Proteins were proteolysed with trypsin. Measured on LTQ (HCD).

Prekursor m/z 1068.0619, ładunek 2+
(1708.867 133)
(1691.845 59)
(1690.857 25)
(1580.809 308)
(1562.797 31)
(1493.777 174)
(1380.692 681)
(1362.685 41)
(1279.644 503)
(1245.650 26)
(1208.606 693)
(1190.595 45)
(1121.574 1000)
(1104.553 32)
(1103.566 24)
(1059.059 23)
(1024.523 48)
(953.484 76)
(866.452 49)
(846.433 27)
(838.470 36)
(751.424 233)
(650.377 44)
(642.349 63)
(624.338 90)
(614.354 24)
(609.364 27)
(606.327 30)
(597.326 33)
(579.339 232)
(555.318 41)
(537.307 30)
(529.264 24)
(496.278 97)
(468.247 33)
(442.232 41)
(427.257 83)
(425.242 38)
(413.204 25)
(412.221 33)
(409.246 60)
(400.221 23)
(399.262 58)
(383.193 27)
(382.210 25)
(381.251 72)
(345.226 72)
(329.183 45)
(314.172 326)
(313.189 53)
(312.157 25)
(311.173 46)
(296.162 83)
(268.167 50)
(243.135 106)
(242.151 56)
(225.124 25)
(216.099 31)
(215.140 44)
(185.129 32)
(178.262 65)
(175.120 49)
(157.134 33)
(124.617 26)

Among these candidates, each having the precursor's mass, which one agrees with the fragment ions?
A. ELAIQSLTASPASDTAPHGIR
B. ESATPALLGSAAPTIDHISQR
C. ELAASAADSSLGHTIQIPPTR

Option A.

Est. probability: 0.99
Assignments: 175.12 (y1); 345.23 (y3); 579.34 (y5); 650.38 (y6); 751.42 (y7); 866.45 (y8); 953.48 (y9); 1024.52 (y10); 1121.57 (y11); 1208.61 (y12); 1279.64 (y13); 1380.69 (y14); 1493.78 (y15); 1580.81 (y16); 1708.87 (y17); 243.14 (b2); 314.17 (b3); 427.26 (b4); 555.32 (b5); 642.35 (b6); 1103.57 (y11-H2O); 1104.55 (y11-NH3); 1190.60 (y12-H2O); 1362.69 (y14-H2O); 1562.80 (y16-H2O); 1690.86 (y17-H2O); 1691.85 (y17-NH3); 846.43 (y17-NH3(2+)); 225.12 (b2-H2O); 296.16 (b3-H2O); 409.25 (b4-H2O); 537.31 (b5-H2O); 624.34 (b6-H2O); 838.47 (b8-H2O); 215.14 (a2); 399.26 (a4); 614.35 (a6); 1059.06 (parent-H2O(2+)); 157.13 (int(LA-CO)); 185.13 (int(LA)); 216.10 (int(QS)); 242.15 (int(IQ)); 311.17 (int(IQS-H2O)); 313.19 (int(AIQ)); 329.18 (int(IQS)); 400.22 (int(AIQS))